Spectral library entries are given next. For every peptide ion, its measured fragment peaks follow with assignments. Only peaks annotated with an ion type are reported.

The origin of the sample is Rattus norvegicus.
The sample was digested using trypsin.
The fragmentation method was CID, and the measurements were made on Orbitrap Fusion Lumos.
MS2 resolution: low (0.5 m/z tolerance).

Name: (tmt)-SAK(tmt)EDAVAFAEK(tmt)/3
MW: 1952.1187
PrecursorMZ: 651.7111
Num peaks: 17
376.24 9 y1
437.71 5 b4++
495.28 100 b5++
505.26 13 y2
530.88 18 b6++
576.34 16 y3
580.42 41 b7++
615.87 36 b8++
645.61 11 precursor-H2O+++
689.32 16 b9++
723.42 19 y4
724.87 13 b10++
789.65 11 b11++
794.48 21 y5
893.45 5 y6
964.58 35 y7
965.60 7 y7 M+1
Chance of being right: 99%

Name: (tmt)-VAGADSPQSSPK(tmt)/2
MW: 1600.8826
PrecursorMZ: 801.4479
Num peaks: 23
301.21 7 a1
329.31 12 b1
376.23 5 y1
400.22 8 b2
457.31 4 b3
473.30 41 y2
528.29 6 b4
560.35 5 y3
643.33 100 b5
647.34 10 y4
730.33 23 b6
792.56 29 precursor-H2O++
872.47 29 y6
955.42 11 b8
959.50 77 y7
960.45 6 y7 M+1
1042.53 6 b9
1074.53 6 y8
1111.50 14 b10-H2O
1129.54 16 b10
1145.59 4 y9
1202.61 14 y10
1273.65 16 y11
Chance of being right: 99%

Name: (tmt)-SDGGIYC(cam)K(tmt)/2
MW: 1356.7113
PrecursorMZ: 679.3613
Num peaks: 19
317.21 6 b1
376.28 15 y1
414.23 4 b2-H2O
432.22 74 b2
489.24 6 b3
536.30 20 y2
546.24 9 b4
631.33 10 a5
659.42 25 b5
670.39 31 precursor-H2O++
699.35 29 y3
812.40 7 y4
822.38 13 b6
869.46 10 y5
926.47 100 y6
927.46 6 y6 M+1
982.43 9 b7
1023.51 3 y7-H2O
1041.55 15 y7
Chance of being right: 99%

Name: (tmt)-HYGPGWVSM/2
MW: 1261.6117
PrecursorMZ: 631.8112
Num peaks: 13
367.25 6 b1
464.26 72 b6++
513.77 100 b7++
530.24 9 b2
548.27 44 b8-H2O++
557.26 33 b8++
587.26 12 b3
622.73 22 precursor-H2O++
676.28 7 y6
733.20 9 y7
741.35 7 b5
927.48 18 b6
1026.48 11 b7
Chance of being right: 99%

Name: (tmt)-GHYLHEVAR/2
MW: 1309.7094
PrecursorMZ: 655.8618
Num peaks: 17
345.21 35 y3
424.23 33 b2
483.73 67 b6++
533.30 66 b7++
559.38 30 a3
568.88 55 b8++
587.27 40 b3
611.28 30 y5
647.07 100 precursor-H2O++
700.36 47 b4
724.37 34 y6
837.42 25 b5
887.45 56 y7
966.53 49 b6
1024.50 22 y8
1065.61 21 b7
1136.57 47 b8
Chance of being right: 99%